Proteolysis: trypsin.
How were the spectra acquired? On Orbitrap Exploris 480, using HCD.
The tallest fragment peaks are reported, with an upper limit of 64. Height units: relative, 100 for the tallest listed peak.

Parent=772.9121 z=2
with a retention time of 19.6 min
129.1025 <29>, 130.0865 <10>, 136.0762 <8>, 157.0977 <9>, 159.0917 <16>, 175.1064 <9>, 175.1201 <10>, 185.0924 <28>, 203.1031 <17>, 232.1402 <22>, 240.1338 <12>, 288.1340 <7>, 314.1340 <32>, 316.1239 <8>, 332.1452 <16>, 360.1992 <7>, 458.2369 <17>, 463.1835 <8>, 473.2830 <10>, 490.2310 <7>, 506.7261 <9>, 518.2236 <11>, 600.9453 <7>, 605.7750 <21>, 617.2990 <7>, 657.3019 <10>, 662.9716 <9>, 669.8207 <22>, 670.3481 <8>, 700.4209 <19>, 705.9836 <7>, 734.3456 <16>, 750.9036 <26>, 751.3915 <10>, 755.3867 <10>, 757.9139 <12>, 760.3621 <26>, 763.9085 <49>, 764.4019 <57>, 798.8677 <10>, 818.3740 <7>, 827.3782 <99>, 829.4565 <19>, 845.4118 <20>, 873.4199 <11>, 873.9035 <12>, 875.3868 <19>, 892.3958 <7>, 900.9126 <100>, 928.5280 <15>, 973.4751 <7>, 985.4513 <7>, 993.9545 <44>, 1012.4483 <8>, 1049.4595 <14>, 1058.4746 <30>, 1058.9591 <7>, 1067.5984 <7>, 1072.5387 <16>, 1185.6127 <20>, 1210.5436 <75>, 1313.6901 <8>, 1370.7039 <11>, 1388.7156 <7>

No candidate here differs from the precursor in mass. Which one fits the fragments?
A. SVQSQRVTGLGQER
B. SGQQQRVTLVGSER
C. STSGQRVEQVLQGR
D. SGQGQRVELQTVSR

Answer: C
Matched b and y ions: 2 for A, 2 for B, 14 for C and 2 for D.

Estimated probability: 99%
Marked peaks: 175.1201 = y1+; 232.1402 = y2+; 360.1992 = y3+; 473.2830 = y4+; 617.2990 = b6+; 670.3481 = y12-NH3++; 700.4209 = y6+; 763.9085 = prec-H2O++; 764.4019 = prec-NH3++; 829.4565 = y7+; 845.4118 = b8+; 928.5280 = y8+; 973.4751 = b9+; 1067.5984 = y9-NH3+; 1072.5387 = b10+; 1185.6127 = b11+; 1313.6901 = b12+; 1370.7039 = b13+